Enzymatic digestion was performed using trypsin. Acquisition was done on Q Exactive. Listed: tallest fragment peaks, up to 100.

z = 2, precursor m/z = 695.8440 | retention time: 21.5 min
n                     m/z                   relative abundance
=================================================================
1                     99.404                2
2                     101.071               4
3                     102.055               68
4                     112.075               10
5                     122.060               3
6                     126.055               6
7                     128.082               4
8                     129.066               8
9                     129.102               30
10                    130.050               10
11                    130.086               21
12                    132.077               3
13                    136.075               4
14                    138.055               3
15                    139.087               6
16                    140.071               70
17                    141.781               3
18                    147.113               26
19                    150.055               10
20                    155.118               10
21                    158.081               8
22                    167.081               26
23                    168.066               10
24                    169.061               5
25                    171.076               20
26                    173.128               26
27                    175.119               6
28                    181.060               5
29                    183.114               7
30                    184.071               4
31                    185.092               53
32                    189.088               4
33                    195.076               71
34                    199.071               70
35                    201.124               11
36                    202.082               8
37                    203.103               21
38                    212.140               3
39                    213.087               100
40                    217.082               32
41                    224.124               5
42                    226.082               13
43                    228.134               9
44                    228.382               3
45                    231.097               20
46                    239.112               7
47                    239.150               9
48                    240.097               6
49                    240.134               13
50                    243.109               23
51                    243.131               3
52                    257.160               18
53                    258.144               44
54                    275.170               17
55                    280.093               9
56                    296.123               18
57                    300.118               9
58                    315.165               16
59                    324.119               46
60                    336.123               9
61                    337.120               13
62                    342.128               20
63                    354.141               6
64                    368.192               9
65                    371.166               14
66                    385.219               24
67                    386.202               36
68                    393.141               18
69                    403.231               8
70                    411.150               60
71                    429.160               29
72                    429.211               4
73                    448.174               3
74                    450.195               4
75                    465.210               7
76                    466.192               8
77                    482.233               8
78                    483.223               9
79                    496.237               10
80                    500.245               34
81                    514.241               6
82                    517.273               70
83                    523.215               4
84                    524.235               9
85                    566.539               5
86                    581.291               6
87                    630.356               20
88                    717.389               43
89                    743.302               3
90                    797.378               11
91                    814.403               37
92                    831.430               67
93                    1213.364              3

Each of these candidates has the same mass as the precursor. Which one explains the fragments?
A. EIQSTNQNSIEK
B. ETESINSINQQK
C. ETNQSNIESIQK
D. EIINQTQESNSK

The answer is B.

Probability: 99%
Annotation:
213.087,b2-H2O
199.071,internal ES-H2O
517.273,y4
102.055,a1
831.430,y7
258.144,y2-NH3
717.389,y6
814.403,y7-NH3
386.202,y3-NH3
500.245,y4-NH3
217.082,internal ES
129.102,y1-H2O
429.160,b4-H2O
173.128,internal SI-CO
147.113,y1
385.219,y3-H2O
243.109,internal NQ
203.103,a2
130.086,y1-NH3
630.356,y5
342.128,b3-H2O
231.097,b2
257.160,y2-H2O
275.170,y2
315.165,internal SIN
371.166,internal NQQ
201.124,internal SI
228.134,internal IN
403.231,y3
202.082,internal NS
183.114,internal SI-H2O
429.211,internal NSIN
184.071,internal NS-H2O
101.071,imm Q
189.088,internal ES-CO